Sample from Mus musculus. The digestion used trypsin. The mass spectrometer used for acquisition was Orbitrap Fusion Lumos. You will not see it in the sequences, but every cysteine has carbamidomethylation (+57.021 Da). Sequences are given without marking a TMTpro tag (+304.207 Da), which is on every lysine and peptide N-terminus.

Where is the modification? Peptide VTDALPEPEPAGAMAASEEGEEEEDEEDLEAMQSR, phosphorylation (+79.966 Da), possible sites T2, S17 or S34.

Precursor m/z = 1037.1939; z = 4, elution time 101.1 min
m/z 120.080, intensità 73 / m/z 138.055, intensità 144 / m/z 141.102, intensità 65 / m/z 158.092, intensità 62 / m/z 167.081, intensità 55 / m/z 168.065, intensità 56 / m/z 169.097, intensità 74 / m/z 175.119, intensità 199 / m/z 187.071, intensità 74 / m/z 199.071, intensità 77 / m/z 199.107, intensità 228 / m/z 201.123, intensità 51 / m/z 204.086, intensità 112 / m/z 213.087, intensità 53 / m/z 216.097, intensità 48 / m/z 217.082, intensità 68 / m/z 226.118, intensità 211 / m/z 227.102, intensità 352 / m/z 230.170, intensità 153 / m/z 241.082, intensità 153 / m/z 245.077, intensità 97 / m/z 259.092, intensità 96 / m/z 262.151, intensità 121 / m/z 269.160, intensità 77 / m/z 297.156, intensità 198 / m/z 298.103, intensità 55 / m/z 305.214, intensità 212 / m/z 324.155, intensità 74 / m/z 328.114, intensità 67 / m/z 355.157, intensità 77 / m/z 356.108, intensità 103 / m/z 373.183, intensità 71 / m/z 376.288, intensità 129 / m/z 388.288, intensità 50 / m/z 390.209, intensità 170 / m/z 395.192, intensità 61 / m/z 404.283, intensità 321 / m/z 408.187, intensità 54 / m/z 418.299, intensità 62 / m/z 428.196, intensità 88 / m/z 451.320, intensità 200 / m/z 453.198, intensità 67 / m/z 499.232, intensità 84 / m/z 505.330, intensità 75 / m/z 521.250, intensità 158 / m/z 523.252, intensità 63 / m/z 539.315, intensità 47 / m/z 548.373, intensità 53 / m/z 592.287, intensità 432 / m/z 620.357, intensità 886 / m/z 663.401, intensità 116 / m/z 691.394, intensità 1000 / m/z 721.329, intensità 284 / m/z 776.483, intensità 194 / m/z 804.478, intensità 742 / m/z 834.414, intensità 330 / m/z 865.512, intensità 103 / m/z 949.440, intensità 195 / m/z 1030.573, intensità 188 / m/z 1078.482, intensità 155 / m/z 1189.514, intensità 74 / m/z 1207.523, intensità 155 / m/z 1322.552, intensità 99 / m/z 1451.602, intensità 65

The modification lies on S17, hence VTDALPEPEPAGAMAAS[Phospho]EEGEEEEDEEDLEAMQSR. When tested against b3 at 620.357, b4 at 691.394 and b5 at 804.478, the placement at S17 holds and the placement at T2 does not. Agreement with y5 at 592.287, y6 at 721.329 and y7 at 834.414 is found for S17 but not for S34.

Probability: 0.99
Assigned peaks: b4 691.394, b3 620.357, b5 804.478, y5 592.287, int PE 227.102, y7 834.414, b1 404.283, y6 721.329, int PE-CO 199.107, tag ion 305.214, int PAG 226.118, y1 175.119, int PAGA 297.156, y8 949.440, a5 776.483, b7 1030.573, y3 390.209, y4 521.250, y9 1078.482, y10 1207.523, int EE-H2O 241.082, a1 376.288, y2 262.151, a4 663.401, y11 1322.552, int ED 245.077, int EE 259.092, int PAGAM 428.196, int PAGAMA 499.232, int TD-H2O 199.071, b2 505.330, int PEP 324.155, y10-H2O 1189.514, int PA 169.097, int DA 187.071, y3-NH3 373.183, int TD 217.082, int PEPE 453.198, int PA-CO 141.102, y12 1451.602, int PEPAGA 523.252, y1-NH3 158.092, int PEPA 395.192, int QS 216.097